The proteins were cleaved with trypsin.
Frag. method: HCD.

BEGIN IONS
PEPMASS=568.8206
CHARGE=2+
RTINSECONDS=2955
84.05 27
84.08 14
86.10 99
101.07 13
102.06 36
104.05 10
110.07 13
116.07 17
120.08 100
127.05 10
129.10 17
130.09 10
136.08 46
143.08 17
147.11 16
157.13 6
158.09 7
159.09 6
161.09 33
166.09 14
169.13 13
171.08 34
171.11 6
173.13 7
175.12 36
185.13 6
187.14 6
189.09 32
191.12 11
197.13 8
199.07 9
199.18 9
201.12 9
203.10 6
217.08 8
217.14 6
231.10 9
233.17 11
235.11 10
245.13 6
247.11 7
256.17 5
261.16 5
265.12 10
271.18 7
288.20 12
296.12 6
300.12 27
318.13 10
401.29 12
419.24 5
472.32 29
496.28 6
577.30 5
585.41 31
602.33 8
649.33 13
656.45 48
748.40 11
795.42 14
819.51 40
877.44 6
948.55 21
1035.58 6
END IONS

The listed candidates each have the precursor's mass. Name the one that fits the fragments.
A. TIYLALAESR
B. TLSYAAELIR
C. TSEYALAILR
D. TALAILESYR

Candidate C, TSEYALAILR. The b and y ion matches total 2 for A, 4 for B, 11 for C and 2 for D.

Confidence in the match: 99%
Peaks accounted for: 84.05 immonium E-H2O; 86.10 immonium L/I; 102.06 immonium E; 136.08 immonium Y; 157.13 AL-CO internal; 158.09 y1-NH3; 161.09 a2; 171.08 b2-H2O; 175.12 y1; 185.13 AL internal; 189.09 b2; 199.07 SE-H2O internal; 217.08 SE internal; 235.11 YA internal; 256.17 ALA internal; 271.18 y2-NH3; 288.20 y2; 300.12 b3-H2O; 318.13 b3; 401.29 y3; 472.32 y4; 585.41 y5; 656.45 y6; 819.51 y7; 948.55 y8; 1035.58 y9